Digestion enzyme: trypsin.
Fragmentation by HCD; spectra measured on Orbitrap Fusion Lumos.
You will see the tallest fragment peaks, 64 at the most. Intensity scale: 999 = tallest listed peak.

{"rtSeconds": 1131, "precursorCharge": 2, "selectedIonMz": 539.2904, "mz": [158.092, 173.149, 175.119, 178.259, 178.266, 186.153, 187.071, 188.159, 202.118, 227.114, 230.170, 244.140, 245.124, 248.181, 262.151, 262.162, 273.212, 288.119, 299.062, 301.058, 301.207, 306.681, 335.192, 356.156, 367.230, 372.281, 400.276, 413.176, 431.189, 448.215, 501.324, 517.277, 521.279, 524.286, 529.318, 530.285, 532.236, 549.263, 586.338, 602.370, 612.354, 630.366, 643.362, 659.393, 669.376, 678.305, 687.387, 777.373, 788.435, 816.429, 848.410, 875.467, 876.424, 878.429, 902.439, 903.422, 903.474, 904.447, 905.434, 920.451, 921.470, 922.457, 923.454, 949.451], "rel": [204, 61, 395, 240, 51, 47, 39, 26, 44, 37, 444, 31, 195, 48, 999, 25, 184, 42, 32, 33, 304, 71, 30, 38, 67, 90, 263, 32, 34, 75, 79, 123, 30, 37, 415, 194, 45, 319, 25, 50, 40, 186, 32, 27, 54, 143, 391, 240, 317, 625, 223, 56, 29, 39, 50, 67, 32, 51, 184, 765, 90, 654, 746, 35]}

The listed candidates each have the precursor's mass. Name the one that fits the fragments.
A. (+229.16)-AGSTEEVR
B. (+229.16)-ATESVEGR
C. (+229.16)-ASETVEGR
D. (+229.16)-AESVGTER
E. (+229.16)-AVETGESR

E
Compare the matched b and y ions: 4 for A, 4 for B, 5 for C, 5 for D and 12 for E.

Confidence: firm
Assigned peaks: 175.119 (y1), 262.151 (y2), 448.215 (y4), 549.263 (y5), 678.305 (y6), 777.373 (y7), 301.207 (b1), 400.276 (b2), 529.318 (b3), 630.366 (b4), 687.387 (b5), 816.429 (b6), 158.092 (y1-NH3), 244.140 (y2-H2O), 245.124 (y2-NH3), 431.189 (y4-NH3), 532.236 (y5-NH3), 612.354 (b4-H2O), 669.376 (b5-H2O), 273.212 (a1), 372.281 (a2), 501.324 (a3), 602.370 (a4), 659.393 (a5), 788.435 (a6), 530.285 (precursor-H2O 2+), 187.071 (GE internal), 288.119 (ETG internal), 230.170 (intact tag)